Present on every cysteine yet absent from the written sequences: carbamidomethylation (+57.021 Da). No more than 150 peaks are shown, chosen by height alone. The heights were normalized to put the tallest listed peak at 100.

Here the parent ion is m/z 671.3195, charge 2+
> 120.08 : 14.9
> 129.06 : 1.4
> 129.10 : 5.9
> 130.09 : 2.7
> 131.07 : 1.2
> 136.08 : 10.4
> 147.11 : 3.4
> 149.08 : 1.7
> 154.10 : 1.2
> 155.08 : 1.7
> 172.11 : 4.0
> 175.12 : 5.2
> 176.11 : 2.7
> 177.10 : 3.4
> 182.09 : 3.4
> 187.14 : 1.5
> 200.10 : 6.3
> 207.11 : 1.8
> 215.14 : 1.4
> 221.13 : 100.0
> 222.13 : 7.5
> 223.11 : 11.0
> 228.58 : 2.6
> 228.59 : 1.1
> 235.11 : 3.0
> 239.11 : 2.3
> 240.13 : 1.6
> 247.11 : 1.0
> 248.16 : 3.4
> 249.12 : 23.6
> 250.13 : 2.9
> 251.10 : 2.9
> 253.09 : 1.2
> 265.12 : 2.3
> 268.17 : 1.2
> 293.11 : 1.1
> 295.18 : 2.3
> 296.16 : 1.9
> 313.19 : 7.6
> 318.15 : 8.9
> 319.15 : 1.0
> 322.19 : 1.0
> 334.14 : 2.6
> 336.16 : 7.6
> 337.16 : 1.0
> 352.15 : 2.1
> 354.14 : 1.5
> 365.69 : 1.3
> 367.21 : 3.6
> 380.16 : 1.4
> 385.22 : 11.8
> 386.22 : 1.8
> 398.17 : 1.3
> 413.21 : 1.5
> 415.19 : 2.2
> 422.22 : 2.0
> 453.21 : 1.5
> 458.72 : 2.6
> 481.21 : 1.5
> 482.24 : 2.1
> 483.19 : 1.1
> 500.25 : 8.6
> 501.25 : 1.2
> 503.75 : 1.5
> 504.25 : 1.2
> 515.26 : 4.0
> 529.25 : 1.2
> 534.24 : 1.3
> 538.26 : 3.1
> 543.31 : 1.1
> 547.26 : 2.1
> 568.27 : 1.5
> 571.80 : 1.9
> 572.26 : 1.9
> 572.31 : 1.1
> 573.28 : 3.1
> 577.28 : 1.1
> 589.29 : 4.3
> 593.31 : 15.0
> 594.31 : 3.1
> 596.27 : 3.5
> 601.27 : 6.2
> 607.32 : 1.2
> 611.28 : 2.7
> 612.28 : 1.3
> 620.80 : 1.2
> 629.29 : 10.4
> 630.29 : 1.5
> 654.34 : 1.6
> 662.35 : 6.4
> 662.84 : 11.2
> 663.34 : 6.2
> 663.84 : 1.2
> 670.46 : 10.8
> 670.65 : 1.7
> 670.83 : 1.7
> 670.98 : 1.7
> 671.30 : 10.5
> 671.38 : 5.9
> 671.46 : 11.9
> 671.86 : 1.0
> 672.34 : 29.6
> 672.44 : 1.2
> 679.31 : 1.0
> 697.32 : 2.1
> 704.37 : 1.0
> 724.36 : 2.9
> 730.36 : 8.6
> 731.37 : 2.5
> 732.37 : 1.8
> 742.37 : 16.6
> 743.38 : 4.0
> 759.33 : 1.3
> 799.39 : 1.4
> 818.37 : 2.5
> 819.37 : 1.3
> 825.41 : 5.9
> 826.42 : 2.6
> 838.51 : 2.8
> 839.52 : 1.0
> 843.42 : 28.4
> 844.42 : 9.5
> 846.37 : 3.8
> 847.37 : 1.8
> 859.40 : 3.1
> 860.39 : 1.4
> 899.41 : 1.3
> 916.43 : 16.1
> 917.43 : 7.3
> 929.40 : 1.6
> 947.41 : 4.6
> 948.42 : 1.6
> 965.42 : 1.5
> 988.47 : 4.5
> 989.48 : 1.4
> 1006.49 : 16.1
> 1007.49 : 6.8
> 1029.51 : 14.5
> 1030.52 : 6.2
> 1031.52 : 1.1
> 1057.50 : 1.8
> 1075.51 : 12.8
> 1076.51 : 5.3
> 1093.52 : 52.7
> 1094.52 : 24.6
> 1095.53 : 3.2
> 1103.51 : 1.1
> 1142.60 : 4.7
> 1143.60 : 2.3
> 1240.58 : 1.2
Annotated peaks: 147.11 (y1), 248.16 (y2), 385.22 (y3), 500.25 (y4), 629.29 (y5), 742.37 (y6), 843.42 (y7), 422.22 (y7++), 1006.49 (y8), 503.75 (y8++), 1093.52 (y9), 547.26 (y9++), 1240.58 (y10), 620.80 (y10++), 249.12 (b2), 336.16 (b3), 129.10 (y1-H2O), 130.09 (y1-NH3), 367.21 (y3-H2O), 482.24 (y4-H2O), 611.28 (y5-H2O), 724.36 (y6-H2O), 825.41 (y7-H2O), 413.21 (y7-H2O++), 988.47 (y8-H2O), 1075.51 (y9-H2O), 538.26 (y9-H2O++), 318.15 (b3-H2O), 481.21 (b4-H2O), 221.13 (a2), 187.14 (TL-CO internal), 207.11 (FS-CO internal), 215.14 (TL internal), 223.11 (SY-CO internal), 235.11 (FS internal), 239.11 (HT internal), 247.11 (YT-H2O internal), 251.10 (SY internal), 253.09 (DH internal), 265.12 (YT internal), 334.14 (SYT-H2O internal), 352.15 (SYT internal), 354.14 (DHT internal), 483.19 (EDHT internal), 120.08 (imm F), 136.08 (imm Y), 222.13 (a2 M+1), 250.13 (b2 M+1), 319.15 (b3-H2O M+1), 337.16 (b3 M+1), 386.22 (y3 M+1), 501.25 (y4 M+1), 504.25 (y8++ M+1), 612.28 (y5-H2O M+1), 630.29 (y5 M+1), 743.38 (y6 M+1), 826.42 (y7-H2O M+1), 844.42 (y7 M+1), 989.48 (y8-H2O M+1), 1007.49 (y8 M+1), 1076.51 (y9-H2O M+1), 1094.52 (y9 M+1), 1095.53 (y9 M+2)
Rank 1: TFSYTLEDHTK (confident, 99%)
PTMs: none
Chemical formula: C60H88N14O21
Theoretical neutral mass: 1340.6248 Da
Backbone bonds with an ion: 10 of 10
Observed mass: 1340.624 Da
Order not shown by the fragments: none

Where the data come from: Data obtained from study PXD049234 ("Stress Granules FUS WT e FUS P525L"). Organism of origin: Homo sapiens. Experimental condition: material: stress granule immunoprecipitate; genotype: FUS P525L; treatment: anti-GFP pull-down (GFP-G3BP1); stress: sodium arsenite 0.5 mM. The digestion used trypsin. Acquisition: HCD on Orbitrap Exploris 480.